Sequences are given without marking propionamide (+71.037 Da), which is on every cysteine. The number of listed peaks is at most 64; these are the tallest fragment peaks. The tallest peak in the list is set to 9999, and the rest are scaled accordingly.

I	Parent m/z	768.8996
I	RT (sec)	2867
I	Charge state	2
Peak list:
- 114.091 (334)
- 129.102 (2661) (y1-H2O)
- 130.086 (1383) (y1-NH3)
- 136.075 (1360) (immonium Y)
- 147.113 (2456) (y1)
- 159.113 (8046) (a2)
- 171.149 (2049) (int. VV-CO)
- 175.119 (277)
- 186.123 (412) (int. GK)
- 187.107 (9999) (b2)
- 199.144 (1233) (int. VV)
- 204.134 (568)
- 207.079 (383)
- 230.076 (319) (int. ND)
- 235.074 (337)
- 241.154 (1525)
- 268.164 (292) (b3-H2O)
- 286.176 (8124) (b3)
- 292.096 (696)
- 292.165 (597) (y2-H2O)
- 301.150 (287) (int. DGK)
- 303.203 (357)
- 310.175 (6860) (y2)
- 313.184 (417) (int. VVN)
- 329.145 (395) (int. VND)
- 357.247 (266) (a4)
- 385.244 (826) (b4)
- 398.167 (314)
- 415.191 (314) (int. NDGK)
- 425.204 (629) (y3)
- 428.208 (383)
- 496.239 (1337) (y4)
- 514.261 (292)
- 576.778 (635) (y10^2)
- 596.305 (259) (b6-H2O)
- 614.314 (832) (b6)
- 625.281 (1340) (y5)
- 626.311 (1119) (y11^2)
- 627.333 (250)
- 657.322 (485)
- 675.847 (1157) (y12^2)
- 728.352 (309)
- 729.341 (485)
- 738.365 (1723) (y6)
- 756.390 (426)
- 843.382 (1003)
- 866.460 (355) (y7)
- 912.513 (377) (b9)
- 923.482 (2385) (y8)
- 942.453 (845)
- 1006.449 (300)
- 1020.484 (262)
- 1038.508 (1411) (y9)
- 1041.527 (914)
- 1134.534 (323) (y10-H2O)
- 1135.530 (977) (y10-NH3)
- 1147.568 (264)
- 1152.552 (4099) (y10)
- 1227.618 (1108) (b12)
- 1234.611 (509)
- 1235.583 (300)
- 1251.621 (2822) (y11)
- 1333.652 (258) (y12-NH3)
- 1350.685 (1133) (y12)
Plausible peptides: {"SVVVNDGKLEADYK": "99%"}
Molecular formula: C67H109N17O24 | Mass error: +1.0 ppm | Neutral mass: 1535.785 Da | Residues whose order the peaks leave open: S1-V2

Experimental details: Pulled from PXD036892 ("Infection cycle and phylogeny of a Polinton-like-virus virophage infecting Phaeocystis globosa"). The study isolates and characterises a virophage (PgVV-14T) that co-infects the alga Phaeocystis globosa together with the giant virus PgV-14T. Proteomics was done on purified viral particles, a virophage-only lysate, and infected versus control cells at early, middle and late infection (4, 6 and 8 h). Sample details: method: Q Exactive HF. Protease: trypsin. The experiment used HCD for fragmentation.